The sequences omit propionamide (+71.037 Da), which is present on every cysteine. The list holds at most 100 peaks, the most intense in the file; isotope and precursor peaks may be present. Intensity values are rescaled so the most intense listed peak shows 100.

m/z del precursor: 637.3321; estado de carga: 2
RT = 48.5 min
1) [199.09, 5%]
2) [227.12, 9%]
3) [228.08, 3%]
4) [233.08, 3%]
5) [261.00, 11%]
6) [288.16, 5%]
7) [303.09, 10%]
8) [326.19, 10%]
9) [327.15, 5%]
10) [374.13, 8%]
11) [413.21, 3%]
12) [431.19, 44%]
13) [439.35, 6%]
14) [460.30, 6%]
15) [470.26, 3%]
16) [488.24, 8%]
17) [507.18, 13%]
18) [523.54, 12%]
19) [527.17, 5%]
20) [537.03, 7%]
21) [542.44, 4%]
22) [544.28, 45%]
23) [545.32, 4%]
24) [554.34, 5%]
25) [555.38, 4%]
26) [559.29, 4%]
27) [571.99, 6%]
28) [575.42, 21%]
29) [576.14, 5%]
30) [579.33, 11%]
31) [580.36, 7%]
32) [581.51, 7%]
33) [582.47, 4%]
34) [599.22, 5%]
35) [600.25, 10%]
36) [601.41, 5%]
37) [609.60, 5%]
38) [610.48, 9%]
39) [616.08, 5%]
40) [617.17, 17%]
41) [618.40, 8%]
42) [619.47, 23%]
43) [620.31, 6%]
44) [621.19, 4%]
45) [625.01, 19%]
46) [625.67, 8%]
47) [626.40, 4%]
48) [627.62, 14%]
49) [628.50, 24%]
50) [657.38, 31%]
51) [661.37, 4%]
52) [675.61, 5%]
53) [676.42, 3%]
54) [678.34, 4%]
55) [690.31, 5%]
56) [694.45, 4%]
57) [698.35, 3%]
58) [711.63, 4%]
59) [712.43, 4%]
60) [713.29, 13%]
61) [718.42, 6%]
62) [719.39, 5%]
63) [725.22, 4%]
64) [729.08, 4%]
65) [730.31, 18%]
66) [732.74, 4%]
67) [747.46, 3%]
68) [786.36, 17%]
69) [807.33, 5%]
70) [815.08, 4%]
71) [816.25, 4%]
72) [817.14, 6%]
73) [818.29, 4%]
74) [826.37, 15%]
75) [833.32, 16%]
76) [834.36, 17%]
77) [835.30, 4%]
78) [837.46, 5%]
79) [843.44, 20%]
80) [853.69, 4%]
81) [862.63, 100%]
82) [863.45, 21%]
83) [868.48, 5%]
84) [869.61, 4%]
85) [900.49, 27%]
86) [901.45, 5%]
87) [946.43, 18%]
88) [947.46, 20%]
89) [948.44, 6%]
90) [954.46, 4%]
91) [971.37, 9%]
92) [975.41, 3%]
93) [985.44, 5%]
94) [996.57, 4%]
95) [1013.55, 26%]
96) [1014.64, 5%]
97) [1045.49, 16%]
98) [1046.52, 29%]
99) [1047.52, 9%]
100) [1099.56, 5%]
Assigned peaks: 303.09: y2 +QR | 431.19: y3 +Q | 544.28: y4 +I | 657.38: y5 +I | 786.36: y6 +E | 900.49: y7 +N | 1013.55: y8 +L | 507.18: y8^2 | 261.00: b2 +ME | 374.13: b3 +L | 488.24: b4 +N | 617.17: b5 +E | 730.31: b6 +I | 843.44: b7 +I | 971.37: b8 +Q | 1099.56: b9 +Q | 413.21: y3-H2O | 470.26: b4-H2O | 599.22: b5-H2O | 600.25: b5-NH3 | 713.29: b6-NH3 | 826.37: b7-NH3 | 954.46: b8-NH3 | 233.08: a2 | 628.50: parent-H2O^2 | 545.32: y4 iso1 | 601.41: b5-NH3 iso1 | 901.45: y7 iso1 | 1014.64: y8 iso1
What it could be:
- MELNEIIQQR (0.99)
PTMs: none
Elemental formula: C53H92N16O18S
Calculated monoisotopic mass: 1272.6496 Da
Error: +0.0 ppm
Intensity explained: 39%
Bond coverage: 8 of 9
Precursor neutral mass: 1272.650 Da
Order taken from the database: M1-E2

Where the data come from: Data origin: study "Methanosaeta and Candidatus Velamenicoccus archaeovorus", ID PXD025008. The sample: run type: fraction series; organism: Methanosaeta and Candidatus Velamenicoccus archaeovorus (enrichment culture); material: cells; medium: methanogenic medium with limonene as carbon source; extract: 10 000 S pellet (10kS cells); fraction: gel slice 02. Protease used: trypsin. The mass spectrometer used was LTQ Orbitrap Velos, with CID as the fragmentation method. Fragment tolerance: 0.5 m/z.